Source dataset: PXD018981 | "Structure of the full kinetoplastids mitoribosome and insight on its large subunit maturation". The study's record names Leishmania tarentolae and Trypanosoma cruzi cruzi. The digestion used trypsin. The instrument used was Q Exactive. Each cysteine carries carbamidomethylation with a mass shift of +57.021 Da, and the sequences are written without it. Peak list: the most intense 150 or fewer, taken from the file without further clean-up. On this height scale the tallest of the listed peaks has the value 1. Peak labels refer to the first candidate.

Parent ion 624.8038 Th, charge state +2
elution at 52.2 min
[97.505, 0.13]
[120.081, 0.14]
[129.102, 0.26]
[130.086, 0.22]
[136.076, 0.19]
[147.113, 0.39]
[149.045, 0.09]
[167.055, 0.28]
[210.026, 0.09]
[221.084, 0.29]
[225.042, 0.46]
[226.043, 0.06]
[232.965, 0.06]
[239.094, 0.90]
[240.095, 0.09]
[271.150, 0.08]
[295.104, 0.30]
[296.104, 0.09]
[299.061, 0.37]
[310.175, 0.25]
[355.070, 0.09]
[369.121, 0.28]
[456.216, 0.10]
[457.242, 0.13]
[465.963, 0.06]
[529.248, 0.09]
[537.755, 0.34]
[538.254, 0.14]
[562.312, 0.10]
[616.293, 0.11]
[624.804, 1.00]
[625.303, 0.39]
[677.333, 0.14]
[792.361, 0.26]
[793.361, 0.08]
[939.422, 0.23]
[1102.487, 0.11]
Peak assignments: y1 +K = 147.113; y2 +Y = 310.175; y3 +F = 457.242; b2 +NR = 271.150; b4 +YK = 562.312; b5 +D = 677.333; b6 +D = 792.361; b7 +F = 939.422; b8 +Y = 1102.487; y1-H2O = 129.102; y1-NH3 = 130.086; p-NH3(2+) = 616.293; p(2+) = 624.804; immonium F = 120.081; immonium Y = 136.076; p(2+) isotope = 625.303; b6 isotope = 793.361
Possible peptides:
1) NRYKDDFYK, probability 99%
Modifications: none
Calculated monoisotopic mass: 1247.5935 Da
Mass error: -0.4 ppm
Intensity explained: 49%
Cleavages seen: 6 of 8
Stretches of unproven order: N1-R2, Y3-K4